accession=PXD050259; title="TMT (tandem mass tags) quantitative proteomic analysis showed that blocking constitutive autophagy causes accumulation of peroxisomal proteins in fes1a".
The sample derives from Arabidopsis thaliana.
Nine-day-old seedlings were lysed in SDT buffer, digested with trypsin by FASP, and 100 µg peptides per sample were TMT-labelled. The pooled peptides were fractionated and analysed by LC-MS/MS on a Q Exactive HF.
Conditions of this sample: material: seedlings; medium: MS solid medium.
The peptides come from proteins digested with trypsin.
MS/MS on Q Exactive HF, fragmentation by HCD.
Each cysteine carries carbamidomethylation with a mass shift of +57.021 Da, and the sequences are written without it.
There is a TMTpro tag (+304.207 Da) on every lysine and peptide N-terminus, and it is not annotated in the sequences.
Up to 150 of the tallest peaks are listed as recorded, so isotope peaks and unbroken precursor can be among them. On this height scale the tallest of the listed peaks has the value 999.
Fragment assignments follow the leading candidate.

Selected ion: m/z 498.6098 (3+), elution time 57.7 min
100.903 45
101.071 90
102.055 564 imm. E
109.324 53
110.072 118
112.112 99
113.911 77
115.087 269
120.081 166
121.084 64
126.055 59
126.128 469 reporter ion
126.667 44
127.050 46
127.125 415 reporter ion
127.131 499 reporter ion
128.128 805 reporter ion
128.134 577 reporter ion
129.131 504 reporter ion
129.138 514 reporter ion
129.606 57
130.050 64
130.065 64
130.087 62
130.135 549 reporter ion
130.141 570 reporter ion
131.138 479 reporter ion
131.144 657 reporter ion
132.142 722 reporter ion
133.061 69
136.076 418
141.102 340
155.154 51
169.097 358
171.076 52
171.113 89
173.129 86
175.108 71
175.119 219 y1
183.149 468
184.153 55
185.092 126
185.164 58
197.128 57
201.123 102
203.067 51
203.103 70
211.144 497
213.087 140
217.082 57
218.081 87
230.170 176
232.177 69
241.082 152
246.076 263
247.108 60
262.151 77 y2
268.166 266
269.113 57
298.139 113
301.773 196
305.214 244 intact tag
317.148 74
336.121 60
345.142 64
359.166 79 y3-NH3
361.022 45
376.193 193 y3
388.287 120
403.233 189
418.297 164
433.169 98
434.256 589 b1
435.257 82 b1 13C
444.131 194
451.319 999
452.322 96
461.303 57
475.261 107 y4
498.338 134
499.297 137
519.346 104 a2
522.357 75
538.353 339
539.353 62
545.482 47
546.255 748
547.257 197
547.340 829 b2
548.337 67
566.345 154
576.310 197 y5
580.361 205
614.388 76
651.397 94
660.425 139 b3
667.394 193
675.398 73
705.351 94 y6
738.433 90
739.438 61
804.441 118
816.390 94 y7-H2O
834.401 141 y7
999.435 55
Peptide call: ELIEETVNSR
Est. probability: 99%
Modified residues: only the fixed ones
Formula: C57[13C]7H109N15[15N]2O23
Calculated monoisotopic mass: 1492.8058 Da
Precursor mass error: +1.2 ppm
Precursor neutral mass: 1492.808 Da
Order not fixed by the main ion series: none